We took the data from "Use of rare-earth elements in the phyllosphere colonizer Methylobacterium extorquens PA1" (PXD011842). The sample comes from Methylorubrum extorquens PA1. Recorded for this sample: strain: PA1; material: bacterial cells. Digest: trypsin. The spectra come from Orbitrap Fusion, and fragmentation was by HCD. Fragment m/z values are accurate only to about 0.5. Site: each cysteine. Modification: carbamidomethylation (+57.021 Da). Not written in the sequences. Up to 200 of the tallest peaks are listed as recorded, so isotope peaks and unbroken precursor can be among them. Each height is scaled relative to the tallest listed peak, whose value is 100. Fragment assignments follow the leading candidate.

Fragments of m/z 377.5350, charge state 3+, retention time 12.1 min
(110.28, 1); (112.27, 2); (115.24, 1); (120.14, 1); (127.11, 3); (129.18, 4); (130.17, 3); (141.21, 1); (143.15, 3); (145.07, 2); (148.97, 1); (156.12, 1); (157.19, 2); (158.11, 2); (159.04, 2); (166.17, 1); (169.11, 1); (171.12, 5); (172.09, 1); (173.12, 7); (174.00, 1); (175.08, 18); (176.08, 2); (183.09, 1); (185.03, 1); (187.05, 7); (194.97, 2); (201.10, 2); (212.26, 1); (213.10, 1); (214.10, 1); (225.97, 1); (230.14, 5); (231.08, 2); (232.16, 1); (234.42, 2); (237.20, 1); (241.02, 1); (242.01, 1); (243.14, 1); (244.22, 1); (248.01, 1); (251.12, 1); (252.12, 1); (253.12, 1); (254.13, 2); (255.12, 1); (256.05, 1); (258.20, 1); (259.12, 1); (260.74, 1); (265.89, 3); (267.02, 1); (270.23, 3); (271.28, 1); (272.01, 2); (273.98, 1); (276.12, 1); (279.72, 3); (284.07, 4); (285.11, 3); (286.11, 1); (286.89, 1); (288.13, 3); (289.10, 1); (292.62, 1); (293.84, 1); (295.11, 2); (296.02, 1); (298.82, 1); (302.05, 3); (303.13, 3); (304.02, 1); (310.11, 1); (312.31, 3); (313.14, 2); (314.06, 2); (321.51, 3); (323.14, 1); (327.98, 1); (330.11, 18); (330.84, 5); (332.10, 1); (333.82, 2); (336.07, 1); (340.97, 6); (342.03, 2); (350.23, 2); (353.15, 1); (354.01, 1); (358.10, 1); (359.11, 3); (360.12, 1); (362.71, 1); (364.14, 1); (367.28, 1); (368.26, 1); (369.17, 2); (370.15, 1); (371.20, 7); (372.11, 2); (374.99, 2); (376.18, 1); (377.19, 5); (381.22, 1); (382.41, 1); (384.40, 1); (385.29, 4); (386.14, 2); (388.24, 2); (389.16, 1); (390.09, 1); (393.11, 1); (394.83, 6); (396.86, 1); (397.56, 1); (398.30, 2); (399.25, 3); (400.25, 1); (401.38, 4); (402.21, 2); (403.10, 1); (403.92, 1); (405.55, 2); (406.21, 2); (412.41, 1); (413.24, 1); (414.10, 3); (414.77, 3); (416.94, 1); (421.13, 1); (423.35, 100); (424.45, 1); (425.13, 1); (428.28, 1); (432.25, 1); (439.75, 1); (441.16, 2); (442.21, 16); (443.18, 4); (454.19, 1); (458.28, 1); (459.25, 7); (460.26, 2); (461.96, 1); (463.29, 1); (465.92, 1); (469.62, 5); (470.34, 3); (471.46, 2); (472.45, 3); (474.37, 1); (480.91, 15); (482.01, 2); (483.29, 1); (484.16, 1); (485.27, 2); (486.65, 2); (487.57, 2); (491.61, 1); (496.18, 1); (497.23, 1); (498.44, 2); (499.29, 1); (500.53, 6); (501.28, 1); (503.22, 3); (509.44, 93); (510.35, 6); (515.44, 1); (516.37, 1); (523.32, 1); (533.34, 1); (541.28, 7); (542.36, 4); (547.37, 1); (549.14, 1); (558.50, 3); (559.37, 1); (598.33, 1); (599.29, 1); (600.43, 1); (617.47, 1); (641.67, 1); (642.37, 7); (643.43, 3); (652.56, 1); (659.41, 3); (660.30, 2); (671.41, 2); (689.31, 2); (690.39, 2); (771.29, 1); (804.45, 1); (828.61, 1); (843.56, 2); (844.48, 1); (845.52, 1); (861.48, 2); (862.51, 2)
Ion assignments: [(175.08, "y1"), (388.24, "y3"), (459.25, "y4"), (659.41, "y6"), (330.11, "y6(2+)"), (423.35, "y8(2+)"), (480.91, "y9(2+)"), (509.44, "y10(2+)"), (171.12, "b2"), (442.21, "y4-17"), (443.18, "y4-17 M+1"), (460.26, "y4 M+1"), (660.30, "y6 M+1")]
Best hit: IGDGETVAGRR (0.99)
Chemical formula: C45H79N17O17
Calculated mass: 1129.5840 Da
Error: -0.7 ppm
Bond coverage: 7 of 10
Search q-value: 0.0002
Order not fixed by the main ion series: G4-E5, T6-V7, G9-R10